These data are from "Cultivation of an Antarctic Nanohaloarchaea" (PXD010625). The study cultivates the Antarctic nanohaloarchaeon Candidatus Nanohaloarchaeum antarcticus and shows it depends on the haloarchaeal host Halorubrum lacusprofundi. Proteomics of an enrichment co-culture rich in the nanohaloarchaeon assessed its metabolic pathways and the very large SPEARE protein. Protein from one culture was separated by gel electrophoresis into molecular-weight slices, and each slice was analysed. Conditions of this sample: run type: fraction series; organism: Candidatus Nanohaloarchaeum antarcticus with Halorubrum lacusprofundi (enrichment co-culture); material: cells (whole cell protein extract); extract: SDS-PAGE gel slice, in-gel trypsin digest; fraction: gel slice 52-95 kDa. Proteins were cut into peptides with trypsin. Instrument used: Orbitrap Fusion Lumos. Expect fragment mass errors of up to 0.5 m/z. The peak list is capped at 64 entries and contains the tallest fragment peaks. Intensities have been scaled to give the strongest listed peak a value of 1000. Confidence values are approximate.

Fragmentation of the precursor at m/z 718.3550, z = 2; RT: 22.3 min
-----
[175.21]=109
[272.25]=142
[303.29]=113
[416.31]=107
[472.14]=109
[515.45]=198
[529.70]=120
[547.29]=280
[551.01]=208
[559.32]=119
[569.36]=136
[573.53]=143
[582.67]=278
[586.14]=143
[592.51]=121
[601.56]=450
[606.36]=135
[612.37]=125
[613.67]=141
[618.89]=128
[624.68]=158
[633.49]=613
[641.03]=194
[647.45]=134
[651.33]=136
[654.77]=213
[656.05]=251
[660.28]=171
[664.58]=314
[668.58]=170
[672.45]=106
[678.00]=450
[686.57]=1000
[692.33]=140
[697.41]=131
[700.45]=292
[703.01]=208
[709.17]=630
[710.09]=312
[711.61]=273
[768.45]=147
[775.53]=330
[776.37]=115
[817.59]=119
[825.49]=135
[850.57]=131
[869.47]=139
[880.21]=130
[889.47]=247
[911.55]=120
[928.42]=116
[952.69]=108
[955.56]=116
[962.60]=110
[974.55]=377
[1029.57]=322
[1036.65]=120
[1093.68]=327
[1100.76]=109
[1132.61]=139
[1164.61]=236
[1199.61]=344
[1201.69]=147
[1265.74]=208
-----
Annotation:
* 709.17 = precursor-18^2
* 633.49 = y11^2
* 775.53 = y6
* 1093.68 = y9
* 547.29 = b6
* 889.47 = y7
* 1164.61 = y10
* 1265.74 = y11
* 272.25 = b3
* 1036.65 = y8
* 776.37 = y6+i
* 303.29 = y2
* 175.21 = y1
* 416.31 = y3
Peptide call: AVTAGM(+15.99)NPM(+15.99)DLKR (0.99)
Modifications: oxidation on M6 and oxidation on M9; Molecular formula: C58H102N18O20S2; Monoisotopic mass: 1434.6959 Da; Precursor error: -0.3 ppm; Intensity explained: 26%; Neutral mass: 1434.695 Da